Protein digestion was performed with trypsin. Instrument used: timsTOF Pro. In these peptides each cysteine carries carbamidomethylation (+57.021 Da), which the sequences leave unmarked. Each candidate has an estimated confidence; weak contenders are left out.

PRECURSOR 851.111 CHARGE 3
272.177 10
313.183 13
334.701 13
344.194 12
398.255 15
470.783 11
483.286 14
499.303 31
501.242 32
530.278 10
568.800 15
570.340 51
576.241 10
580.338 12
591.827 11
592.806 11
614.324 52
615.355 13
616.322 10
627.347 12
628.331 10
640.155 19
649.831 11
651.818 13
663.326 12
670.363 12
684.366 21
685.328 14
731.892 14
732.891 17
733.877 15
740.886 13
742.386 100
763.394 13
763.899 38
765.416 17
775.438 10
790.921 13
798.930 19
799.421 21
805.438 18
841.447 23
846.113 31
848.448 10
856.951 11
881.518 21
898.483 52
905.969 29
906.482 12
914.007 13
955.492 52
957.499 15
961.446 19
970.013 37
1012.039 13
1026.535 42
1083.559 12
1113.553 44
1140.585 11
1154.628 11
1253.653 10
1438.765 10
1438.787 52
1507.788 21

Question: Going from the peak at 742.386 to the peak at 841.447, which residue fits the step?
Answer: The residue matching the gap of 99.061 is valine (V), residue mass 99.068.

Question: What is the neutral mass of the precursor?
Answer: 2550.311 Da, from (m/z − 1.00728) × 3.

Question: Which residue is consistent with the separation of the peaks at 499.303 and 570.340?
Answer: Here the gap is 71.037, a match for alanine (A) with its residue mass of 71.037.

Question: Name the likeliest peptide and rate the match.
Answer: TRAGIAPLTTDGVNASAGGVQINDPR (near certain)

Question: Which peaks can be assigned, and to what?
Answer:
| m/z | ion |
|---|---|
| 272.177 | y2+ |
| 501.242 | y4+ |
| 614.324 | y5+ |
| 742.386 | y6+ |
| 841.447 | y7+ |
| 898.483 | y8+ |
| 955.492 | y9+ |
| 1026.535 | y10+ |
| 1113.553 | y11+ |
| 592.806 | y12++ |
| 649.831 | y13++ |
| 1083.559 | y22++ |
| 499.303 | b5+ |
| 570.340 | b6+ |
| 881.518 | b9+ |
| 1154.628 | b12+ |
| 627.347 | b13++ |
| 684.366 | b14++ |
| 1438.765 | b15+ |
| 763.394 | b16++ |
| 798.930 | b17++ |
| 1140.585 | b24++ |
| 568.800 | b12-H2O++ |
| 1507.788 | b16-H2O+ |
| 398.255 | int RAGI |

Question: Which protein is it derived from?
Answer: Starch-binding associating with outer membrane (SAMN05444388_102377, A0A1M5J402), residues 435 to 460.

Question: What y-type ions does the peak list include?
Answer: y2, y4, y5, y6, y7, y8, y9, y10, y11, y12, y13 and y22.

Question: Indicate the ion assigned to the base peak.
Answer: m/z 742.386 represents y6+, namely the last 6 residues (QINDPR), charge 1+.

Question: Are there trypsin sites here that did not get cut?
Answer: 1, on the C-terminal side of R2.